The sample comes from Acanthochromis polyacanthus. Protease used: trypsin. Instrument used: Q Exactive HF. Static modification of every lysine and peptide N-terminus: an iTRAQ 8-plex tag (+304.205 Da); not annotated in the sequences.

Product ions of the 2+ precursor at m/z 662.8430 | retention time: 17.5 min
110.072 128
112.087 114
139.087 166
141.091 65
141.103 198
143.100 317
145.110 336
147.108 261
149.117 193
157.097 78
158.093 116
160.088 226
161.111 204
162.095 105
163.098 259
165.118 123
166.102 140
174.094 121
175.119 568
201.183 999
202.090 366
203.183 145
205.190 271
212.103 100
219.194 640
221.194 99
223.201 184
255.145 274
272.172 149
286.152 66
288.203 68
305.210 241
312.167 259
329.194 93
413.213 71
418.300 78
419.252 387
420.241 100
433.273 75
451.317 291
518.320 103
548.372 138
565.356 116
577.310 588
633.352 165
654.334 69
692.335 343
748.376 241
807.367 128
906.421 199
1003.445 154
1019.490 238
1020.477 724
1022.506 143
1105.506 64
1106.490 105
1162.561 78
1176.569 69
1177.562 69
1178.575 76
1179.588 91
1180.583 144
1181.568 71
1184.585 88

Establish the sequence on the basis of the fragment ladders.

Charge 2+ and m/z 662.8430 put the neutral mass of the precursor at 1323.671 Da.

y ladder as read from the C-terminus, with water plus a proton (19.018) as the base:
y1 175.119: +156.101 = R
y2 272.172: +97.053 = P
y3 329.194: +57.022 = G
y5 577.310: +248.116 = tentatively F + T, order unknown
y6 692.335: +115.025 = D
y7 807.367: +115.032 = D
y8 906.421: +99.054 = V
Between the last y ion and the whole peptide (MH+): 418.26 = N with the terminal +304.21

The b-ion series, read from the N-terminus, with a start of 1.007 (one proton):
b1 419.252: +418.245 = N with the terminal +304.21
b2 518.320: +99.068 = V
b3 633.352: +115.032 = D
b4 748.376: +115.024 = D

Reading, N- to C-terminus: NVDD<gap 248.116>GPR (unresolved stretches are given as masses).

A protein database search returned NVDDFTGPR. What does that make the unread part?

248.116 = FT (calculated 248.116)
Whole peptide: calculated 1323.673 Da, measured 1323.671.

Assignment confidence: 99%
Peak labels:
  175.119 y1 +R
  272.172 y2 +P
  329.194 y3 +G
  577.310 y5 +FT
  692.335 y6 +D
  807.367 y7 +D
  906.421 y8 +V
  419.252 b1 +N
  518.320 b2 +V
  633.352 b3 +D
  748.376 b4 +D
  158.093 y1-NH3
  255.145 y2-NH3
  312.167 y3-NH3
  413.213 y4-NH3
  654.334 precursor-NH3++
  112.087 immonium R-NH3
  305.210 intact tag